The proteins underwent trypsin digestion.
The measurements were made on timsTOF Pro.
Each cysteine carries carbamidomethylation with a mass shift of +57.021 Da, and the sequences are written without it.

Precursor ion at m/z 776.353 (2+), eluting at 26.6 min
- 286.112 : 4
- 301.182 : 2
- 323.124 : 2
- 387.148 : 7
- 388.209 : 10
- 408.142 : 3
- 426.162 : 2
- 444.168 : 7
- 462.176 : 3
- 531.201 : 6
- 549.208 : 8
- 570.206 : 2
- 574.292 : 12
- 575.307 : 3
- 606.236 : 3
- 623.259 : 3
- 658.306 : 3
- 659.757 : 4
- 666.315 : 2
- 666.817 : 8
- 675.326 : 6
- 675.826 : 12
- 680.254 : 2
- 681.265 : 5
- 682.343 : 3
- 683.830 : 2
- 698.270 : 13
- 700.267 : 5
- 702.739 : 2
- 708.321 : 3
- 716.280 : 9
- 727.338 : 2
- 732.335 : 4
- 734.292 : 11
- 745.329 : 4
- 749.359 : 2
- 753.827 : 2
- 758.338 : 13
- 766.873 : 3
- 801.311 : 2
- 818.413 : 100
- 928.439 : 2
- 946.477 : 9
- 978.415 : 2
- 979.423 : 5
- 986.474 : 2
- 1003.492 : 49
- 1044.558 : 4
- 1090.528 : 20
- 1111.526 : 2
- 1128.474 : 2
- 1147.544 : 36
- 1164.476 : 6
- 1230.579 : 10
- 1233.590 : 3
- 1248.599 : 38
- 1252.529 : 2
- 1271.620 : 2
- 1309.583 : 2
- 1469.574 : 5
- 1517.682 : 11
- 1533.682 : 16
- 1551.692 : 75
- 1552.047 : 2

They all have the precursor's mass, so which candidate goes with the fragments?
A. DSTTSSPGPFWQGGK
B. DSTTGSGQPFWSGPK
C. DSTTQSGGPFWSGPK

DSTTGSGQPFWSGPK (B). Number of matched b and y ions: 3 for A, 15 for B and 9 for C.

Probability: 0.99
Peak assignments: 818.413 [y7], 1551.692 [parent], 1003.492 [y9], 1248.599 [y12], 1147.544 [y11], 1090.528 [y10], 574.292 [y5], 734.292 [b8], 1230.579 [y12-H2O], 388.209 [y4], 716.280 [b8-H2O], 946.477 [y8], 549.208 [b6], 666.817 [y13-NH3 2+], 444.168 [b5-H2O], 387.148 [b4-H2O], 675.326 [y13 2+], 1164.476 [b11], 531.201 [b6-H2O], 462.176 [b5], 606.236 [b7], 978.415 [b10], 986.474 [y9-NH3], 301.182 [y3], 666.315 [y13-H2O 2+]